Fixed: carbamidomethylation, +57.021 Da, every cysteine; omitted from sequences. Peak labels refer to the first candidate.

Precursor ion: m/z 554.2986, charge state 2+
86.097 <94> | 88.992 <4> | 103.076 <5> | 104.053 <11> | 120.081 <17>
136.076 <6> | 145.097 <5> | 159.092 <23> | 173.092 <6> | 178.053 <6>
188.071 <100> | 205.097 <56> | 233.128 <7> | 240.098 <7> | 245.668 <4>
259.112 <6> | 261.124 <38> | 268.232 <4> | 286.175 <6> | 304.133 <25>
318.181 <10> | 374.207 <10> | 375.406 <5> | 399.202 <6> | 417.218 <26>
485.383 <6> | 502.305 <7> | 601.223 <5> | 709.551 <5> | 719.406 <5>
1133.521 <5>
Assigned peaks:
205.10 → y1 +W
318.18 → y2 +I
173.09 → b2 +TA
304.13 → b3 +M
417.22 → b4 +L
145.10 → a2
233.13 → int(PY-CO)
261.12 → int(PY)
374.21 → int(IPY)
86.10 → immonium L/I
104.05 → immonium M
136.08 → immonium Y
159.09 → immonium W
Best hit: TAMLIPYIW
Assignment confidence: 99%
Other candidates: none close
Theoretical neutral mass: 1106.5834 Da
Error: -0.7 ppm
Explained intensity: 61%
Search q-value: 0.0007
Protein's organism: Nematostella vectensis

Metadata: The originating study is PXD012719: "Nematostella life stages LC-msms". Organism(s): Nematostella vectensis. Digested with trypsin. Acquisition was done on Q Exactive. The peak lists were processed by MaxQuant, which moves fragments of known charge to their 1+ m/z.